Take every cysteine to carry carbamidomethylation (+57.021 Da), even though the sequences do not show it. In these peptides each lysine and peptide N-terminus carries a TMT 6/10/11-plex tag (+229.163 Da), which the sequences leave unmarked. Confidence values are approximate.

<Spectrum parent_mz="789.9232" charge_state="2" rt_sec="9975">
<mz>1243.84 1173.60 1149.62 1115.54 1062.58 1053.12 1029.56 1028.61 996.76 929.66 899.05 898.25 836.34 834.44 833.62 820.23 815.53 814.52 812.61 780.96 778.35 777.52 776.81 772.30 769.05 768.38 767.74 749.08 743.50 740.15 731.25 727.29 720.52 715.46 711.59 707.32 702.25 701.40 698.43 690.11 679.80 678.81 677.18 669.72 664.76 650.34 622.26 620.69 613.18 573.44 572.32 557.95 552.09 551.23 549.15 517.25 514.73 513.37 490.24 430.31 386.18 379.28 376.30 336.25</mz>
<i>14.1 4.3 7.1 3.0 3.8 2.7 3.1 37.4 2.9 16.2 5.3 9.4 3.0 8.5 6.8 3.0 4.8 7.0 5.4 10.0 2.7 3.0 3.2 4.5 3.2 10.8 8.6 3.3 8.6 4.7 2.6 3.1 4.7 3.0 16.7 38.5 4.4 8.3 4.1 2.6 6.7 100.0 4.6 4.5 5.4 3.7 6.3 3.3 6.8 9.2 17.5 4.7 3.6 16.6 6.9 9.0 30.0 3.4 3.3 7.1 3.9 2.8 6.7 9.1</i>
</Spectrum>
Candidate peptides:
1. SISPEWVSQLGF (firm, 99%)
Mods: only the fixed ones
Formula: C71[13C]4H112N15[15N]O21
Intensity explained: 27%
Bond coverage: 6 of 11
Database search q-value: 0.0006
Source protein: Narbonolide/10-deoxymethynolide synthase PikA1 (PAPYR_8948, A0ABQ8U9J5)
Protein positions: 130-141
Peptide ends: one end was not made by the enzyme
Annotated peaks: 336.25 is y3, 551.23 is y5, 650.34 is y6, 1062.58 is y9, 1149.62 is y10, 430.31 is b2, 517.25 is b3, 743.50 is b5, 929.66 is b6, 1028.61 is b7, 1243.84 is b9, 715.46 is a5, 780.96 is p-H2O^2, 552.09 is y5 isotope, 1029.56 is b7 isotope

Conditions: The sample derives from Paratrimastix pyriformis. Experimental condition: material: cells; tmt channels: differential centrifugation subcellular fractions (LOPIT). The enzyme used for digestion was trypsin. Tandem mass spectra were obtained on Orbitrap Fusion by means of CID fragmentation. The fragment scans are low resolution (about ±0.5 m/z).